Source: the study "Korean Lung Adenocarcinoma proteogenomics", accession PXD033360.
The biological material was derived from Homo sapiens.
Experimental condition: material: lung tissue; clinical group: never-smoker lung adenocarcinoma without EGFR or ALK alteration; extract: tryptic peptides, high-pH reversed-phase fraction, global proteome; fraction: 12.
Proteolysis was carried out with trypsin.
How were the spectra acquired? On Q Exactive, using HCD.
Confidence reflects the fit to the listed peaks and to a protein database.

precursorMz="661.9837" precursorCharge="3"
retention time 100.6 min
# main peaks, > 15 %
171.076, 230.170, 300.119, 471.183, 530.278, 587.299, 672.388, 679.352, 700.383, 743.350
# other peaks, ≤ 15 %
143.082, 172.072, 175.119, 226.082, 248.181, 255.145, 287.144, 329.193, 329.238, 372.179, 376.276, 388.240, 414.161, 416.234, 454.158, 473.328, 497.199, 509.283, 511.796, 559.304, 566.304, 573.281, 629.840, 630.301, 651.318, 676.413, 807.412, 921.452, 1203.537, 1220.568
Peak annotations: y7-CH4SO+ 679.352, b4+ 587.299, b5+ 700.383, a5+ 672.388, y7+ 743.350, intact tag 230.170, internal P[Oxidation]GE 300.119, b3+ 530.278, internal P[Oxidation]GENG 471.183, y7++ 372.179, a4+ 559.304, y9-CH4SO+ 807.412, b2+ 416.234, y10-CH4SO+ 921.452, y3+ 329.193, internal P[Oxidation]GEN 414.161, y5-CH4SO+ 509.283, y1+ 175.119, y6-CH4SO+ 566.304, y5++ 287.144, y2-NH3+ 255.145, y6+ 630.301, y13-CH4SO+ 1220.568, y5+ 573.281, a2+ 388.240
Call: [TMT6plex]-GENGLP[Oxidation]GENGAP[Oxidation]GPM[Oxidation]GPR
Assignment confidence: low
Next best: [TMT6plex]-GENGLP[Oxidation]GENGAP[Oxidation]GP[Oxidation]MGPR, very low
Positional isomers that this scan does not fully resolve.
Observed mass: 1982.929 Da